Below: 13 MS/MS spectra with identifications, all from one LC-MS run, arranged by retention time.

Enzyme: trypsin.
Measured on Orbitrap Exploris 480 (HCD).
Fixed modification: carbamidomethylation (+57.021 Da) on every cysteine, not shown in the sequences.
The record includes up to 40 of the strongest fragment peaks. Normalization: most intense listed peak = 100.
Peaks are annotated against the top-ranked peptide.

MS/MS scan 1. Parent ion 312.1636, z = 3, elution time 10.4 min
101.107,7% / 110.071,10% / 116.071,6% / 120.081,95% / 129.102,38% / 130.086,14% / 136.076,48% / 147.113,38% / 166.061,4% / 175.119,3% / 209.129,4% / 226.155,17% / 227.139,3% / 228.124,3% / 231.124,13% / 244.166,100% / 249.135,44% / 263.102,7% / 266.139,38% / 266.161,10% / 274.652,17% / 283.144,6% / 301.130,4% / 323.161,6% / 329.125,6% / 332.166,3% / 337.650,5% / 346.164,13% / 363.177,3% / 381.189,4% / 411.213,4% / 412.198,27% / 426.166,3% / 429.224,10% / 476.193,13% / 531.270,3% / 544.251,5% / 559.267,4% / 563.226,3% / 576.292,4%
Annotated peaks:
101.107: a1
110.071: imm(H)
120.081: imm(F)
129.102: y1-H2O
130.086: y1-NH3
136.076: imm(Y)
147.113: y1
226.155: y2-H2O
227.139: y2-NH3
244.166: y2
249.135: b2-NH3
263.102: int FD
266.161: b2
301.130: int HY
337.650: b5-NH3²⁺
346.164: b5²⁺
411.213: b3-H2O
412.198: b3-NH3
426.166: int YFD
429.224: b3
559.267: b4-NH3
563.226: int HYFD
576.292: b4
Proposed peptide: KHYFDPK
Est. probability: 0.99

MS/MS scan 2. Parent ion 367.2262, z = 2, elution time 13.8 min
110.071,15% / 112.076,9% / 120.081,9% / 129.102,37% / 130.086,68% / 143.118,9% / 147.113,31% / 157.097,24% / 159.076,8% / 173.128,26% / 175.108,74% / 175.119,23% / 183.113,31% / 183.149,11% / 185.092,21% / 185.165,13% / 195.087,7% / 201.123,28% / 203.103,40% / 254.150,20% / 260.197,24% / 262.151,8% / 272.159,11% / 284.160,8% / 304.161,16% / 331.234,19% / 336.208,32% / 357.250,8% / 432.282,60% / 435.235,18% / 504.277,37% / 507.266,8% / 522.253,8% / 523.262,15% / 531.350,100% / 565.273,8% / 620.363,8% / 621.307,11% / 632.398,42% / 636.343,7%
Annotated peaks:
129.102: y1-H2O
130.086: y1-NH3
147.113: y1
173.128: int TV-CO
175.108: a2
183.113: int TV-H2O
185.092: b2-H2O
201.123: int TV
203.103: b2
254.150: int VTA-H2O
260.197: y2
272.159: int VTA
284.160: b3-H2O
331.234: y3
432.282: y4
531.350: y5
632.398: y6
Proposed peptide: TTVTALK
Est. probability: 0.99

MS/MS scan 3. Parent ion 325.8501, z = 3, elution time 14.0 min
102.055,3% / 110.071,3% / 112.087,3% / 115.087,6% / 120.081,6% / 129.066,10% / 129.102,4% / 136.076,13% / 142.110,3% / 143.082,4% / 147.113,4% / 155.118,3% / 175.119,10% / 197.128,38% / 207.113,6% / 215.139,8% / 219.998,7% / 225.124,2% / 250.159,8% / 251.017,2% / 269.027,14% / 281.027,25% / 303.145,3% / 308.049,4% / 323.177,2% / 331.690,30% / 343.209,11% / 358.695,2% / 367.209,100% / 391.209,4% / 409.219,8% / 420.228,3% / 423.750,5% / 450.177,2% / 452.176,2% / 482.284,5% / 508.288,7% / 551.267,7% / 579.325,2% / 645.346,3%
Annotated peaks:
102.055: a1
112.087: imm(R-NH3)
136.076: imm(Y)
175.119: y1
215.139: a2
225.124: b2-H2O
250.159: y4²⁺
323.177: y5-NH3²⁺
331.690: y5²⁺
343.209: y3
358.695: y6-NH3²⁺
367.209: y6²⁺
391.209: int AYR
423.750: y7²⁺
482.284: y4-NH3
645.346: y5-NH3
Proposed peptide: EIAYRPAR
Est. probability: 0.99

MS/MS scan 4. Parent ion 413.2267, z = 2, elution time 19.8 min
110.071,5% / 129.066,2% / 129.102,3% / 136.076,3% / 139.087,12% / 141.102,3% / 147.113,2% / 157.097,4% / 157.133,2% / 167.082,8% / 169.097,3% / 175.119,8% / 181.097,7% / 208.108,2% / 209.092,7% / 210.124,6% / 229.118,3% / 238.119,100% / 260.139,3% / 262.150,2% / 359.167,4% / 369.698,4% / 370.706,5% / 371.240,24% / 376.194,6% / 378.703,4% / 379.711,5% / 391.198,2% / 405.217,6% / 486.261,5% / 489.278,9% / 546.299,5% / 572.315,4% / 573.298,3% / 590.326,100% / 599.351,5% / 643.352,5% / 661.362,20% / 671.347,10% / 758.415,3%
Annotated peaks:
175.119: y1
209.092: b2-H2O
371.240: y3
486.261: y4
599.351: y5
Proposed peptide: EPLDPVR
Est. probability: 0.90

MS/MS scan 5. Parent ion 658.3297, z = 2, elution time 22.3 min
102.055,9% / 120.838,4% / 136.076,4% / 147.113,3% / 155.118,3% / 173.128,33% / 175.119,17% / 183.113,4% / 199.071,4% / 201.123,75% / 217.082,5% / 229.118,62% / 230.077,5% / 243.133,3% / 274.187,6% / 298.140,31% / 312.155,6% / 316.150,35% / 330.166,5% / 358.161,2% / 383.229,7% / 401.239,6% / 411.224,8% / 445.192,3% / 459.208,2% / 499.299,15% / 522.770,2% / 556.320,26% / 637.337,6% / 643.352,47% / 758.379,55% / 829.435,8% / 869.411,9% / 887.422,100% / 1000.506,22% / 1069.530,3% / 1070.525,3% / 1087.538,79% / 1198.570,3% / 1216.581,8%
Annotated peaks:
102.055: imm(E)
175.119: y1
199.071: int ES-H2O
201.123: a2
217.082: int ES
229.118: b2
243.133: int IE
274.187: y2
298.140: b3-H2O
312.155: int ESI-H2O
316.150: b3
330.166: int ESI
358.161: int IED
411.224: b4-H2O
445.192: int SIED
459.208: int ESIE
499.299: y4
556.320: y5
643.352: y6
758.379: y7
869.411: y8-H2O
887.422: y8
1000.506: y9
1069.530: y10-H2O
1070.525: y10-H2O M+1
1087.538: y10
1198.570: y11-H2O
1216.581: y11
Proposed peptide: VESIEDSGPQVR
Est. probability: 0.99

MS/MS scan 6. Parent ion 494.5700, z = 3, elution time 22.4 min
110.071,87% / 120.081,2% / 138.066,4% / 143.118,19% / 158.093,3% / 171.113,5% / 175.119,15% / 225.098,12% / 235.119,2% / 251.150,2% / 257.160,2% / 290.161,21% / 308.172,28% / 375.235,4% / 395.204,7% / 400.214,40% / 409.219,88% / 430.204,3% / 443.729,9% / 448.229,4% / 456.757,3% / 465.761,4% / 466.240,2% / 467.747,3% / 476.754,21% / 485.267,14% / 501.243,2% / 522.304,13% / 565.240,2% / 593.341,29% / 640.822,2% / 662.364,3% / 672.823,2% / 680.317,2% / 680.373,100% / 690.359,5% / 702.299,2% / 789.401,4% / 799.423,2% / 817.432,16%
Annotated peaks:
110.071: imm(H)
120.081: imm(F)
158.093: y1-NH3
175.119: y1
235.119: b2
501.243: y4-CH4SO
565.240: y4
640.822: y11-CH4SO²⁺
672.823: y11²⁺
702.299: y5
Proposed peptide: HPFEGVLHNM[Oxidation]ER
Est. probability: 0.90
Further peaks fit a co-eluting peptide: GLHSAFTVR/2 at m/z 494.27, with b2 171.113, b3 308.172, y3 375.235, b4 395.204, b5 466.240, y4 522.304, y5 593.341, y6 680.373, y7 817.432

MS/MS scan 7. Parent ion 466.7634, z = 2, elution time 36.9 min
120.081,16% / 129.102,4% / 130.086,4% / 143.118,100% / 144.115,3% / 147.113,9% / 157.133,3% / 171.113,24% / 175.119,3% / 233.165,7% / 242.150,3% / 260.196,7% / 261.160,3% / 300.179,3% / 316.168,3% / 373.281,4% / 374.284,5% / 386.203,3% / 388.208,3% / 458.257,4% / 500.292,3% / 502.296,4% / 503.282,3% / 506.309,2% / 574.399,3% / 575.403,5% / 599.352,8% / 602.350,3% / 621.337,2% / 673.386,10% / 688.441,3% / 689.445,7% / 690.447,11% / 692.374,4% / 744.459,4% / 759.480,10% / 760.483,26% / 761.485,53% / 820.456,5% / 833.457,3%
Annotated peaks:
120.081: imm(F)
175.119: y1
300.179: y5²⁺
316.168: b3-H2O
386.203: y3-NH3
458.257: precursor-NH3²⁺
502.296: y4
599.352: y5
833.457: y7
Proposed peptide: VSFPVEVR
Est. probability: 0.90

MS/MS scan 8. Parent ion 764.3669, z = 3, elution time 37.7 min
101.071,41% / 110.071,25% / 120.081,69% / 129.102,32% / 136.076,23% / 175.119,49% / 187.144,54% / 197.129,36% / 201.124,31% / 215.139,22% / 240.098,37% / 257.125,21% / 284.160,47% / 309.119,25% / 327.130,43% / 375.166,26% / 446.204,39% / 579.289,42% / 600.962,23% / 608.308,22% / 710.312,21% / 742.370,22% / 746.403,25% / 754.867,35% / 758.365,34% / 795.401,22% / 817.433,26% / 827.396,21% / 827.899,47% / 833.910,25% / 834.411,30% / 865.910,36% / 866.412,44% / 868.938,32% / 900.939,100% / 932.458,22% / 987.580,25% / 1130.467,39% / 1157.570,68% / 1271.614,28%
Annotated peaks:
101.071: a1
110.071: imm(H)
120.081: imm(F)
136.076: imm(Y)
175.119: y1
240.098: b2-NH3
257.125: b2
284.160: int PSV
327.130: b3-NH3
579.289: y10²⁺
758.365: precursor-H2O³⁺
817.433: y7
868.938: y16-CH4SO²⁺
900.939: y16²⁺
932.458: y8
1157.570: y10
1271.614: y11
Proposed peptide: QQSFPSVVM[Oxidation]NPQDAHSAYIR
Est. probability: 0.90

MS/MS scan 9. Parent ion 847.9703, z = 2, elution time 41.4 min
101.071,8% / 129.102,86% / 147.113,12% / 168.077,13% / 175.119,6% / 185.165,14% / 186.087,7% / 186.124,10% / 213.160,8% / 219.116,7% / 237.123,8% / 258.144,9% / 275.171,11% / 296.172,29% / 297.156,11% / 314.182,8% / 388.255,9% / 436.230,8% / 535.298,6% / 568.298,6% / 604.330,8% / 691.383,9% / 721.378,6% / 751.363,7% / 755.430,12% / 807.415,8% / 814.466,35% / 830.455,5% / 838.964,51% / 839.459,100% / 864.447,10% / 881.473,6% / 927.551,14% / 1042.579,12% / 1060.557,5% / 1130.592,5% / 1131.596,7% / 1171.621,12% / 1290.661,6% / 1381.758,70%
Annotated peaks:
101.071: a1
129.102: y1-H2O
147.113: y1
168.077: b2-H2O
186.087: b2
186.124: int GK
258.144: y2-NH3
275.171: y2
296.172: b3-H2O
297.156: b3-NH3
314.182: b3
388.255: y3
568.298: int PLEDL
604.330: y5
691.383: y12²⁺
751.363: b7-NH3
755.430: y13²⁺
814.466: y7
838.964: precursor-H2O²⁺
839.459: precursor-NH3²⁺
864.447: b8-NH3
881.473: b8
927.551: y8
1042.579: y9
1171.621: y10
1290.661: b12-NH3
1381.758: y12
Proposed peptide: QGKPLEDLPLSELQK
Est. probability: 0.99

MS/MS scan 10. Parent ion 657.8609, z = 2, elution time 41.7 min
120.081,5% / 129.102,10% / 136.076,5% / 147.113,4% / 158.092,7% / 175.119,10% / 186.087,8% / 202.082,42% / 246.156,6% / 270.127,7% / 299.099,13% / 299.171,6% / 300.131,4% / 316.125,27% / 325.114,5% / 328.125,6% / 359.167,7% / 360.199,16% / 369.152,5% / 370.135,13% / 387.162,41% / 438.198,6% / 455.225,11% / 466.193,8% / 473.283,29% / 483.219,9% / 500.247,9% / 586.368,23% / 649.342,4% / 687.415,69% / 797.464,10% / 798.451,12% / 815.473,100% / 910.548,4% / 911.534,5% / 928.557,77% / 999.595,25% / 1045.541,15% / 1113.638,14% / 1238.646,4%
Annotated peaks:
158.092: y1-NH3
175.119: y1
186.087: int NA
202.082: b2
246.156: y2
299.099: b3-NH3
299.171: int NAL
300.131: int NNA
316.125: b3
359.167: a4
360.199: y3
369.152: b4-H2O
370.135: b4-NH3
387.162: b4
473.283: y4
483.219: b5-NH3
500.247: b5
586.368: y5
649.342: precursor-NH3²⁺
687.415: y6
797.464: y7-H2O
798.451: y7-NH3
815.473: y7
910.548: y8-H2O
911.534: y8-NH3
928.557: y8
999.595: y9
1113.638: y10
Proposed peptide: SNNALQTIINAR
Est. probability: 0.99

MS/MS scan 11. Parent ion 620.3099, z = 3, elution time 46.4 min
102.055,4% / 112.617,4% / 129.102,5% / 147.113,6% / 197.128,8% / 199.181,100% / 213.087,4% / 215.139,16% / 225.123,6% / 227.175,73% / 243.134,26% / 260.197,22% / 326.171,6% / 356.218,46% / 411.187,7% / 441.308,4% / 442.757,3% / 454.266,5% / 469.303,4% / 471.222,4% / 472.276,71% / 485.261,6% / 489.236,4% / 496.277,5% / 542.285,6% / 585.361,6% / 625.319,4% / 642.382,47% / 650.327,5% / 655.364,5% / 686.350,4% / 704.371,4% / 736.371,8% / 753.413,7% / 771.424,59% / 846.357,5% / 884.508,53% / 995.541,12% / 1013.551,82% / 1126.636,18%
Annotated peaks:
129.102: y1-H2O
147.113: y1
471.222: b4-H2O
489.236: b4
650.327: y10²⁺
704.371: y12-CH4SO²⁺
736.371: y12²⁺
846.357: y6
Proposed peptide: [Gln->pyro-Glu]-QYITALNIIHYM[Oxidation]HDK
Est. probability: 0.90
Further peaks fit a co-eluting peptide: ILEIEGLPDLK/2 at m/z 620.37, with b2 227.175, y2 260.197, b3 356.218, b4 469.303, y4 472.276, y5 585.361, y6 642.382, b6 655.364, y7 771.424, y8 884.508, y9 1013.551, y10 1126.636

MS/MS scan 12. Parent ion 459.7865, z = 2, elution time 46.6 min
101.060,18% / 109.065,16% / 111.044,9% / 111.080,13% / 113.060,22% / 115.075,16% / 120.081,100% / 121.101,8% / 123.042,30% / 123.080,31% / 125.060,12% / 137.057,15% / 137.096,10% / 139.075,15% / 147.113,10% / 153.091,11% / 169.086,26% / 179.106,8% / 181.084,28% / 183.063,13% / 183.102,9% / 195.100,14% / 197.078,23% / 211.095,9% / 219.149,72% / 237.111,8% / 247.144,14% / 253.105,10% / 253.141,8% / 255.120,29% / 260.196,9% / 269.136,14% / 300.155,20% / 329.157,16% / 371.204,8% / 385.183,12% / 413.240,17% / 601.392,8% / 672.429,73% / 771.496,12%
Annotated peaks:
120.081: imm(F)
147.113: y1
219.149: a2
247.144: b2
260.196: y2
300.155: int ALD
413.240: int ALDL
601.392: y5
672.429: y6
771.496: y7
Proposed peptide: FVALDLLK
Est. probability: 0.99

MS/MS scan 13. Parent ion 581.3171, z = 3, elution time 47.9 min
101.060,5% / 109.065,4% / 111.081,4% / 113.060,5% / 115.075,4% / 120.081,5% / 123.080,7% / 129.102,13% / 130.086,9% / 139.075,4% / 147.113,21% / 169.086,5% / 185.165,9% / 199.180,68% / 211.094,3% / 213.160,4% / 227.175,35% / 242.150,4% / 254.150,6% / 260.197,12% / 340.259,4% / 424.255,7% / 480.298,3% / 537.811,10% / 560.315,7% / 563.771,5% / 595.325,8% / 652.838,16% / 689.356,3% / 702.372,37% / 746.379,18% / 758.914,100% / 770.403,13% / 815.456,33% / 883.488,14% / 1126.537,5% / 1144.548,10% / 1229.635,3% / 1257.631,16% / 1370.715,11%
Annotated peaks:
560.315: y5
689.356: y6
746.379: y7
770.403: b6
883.488: b7
Proposed peptide: EREILELIGEGLTNR
Est. probability: 0.90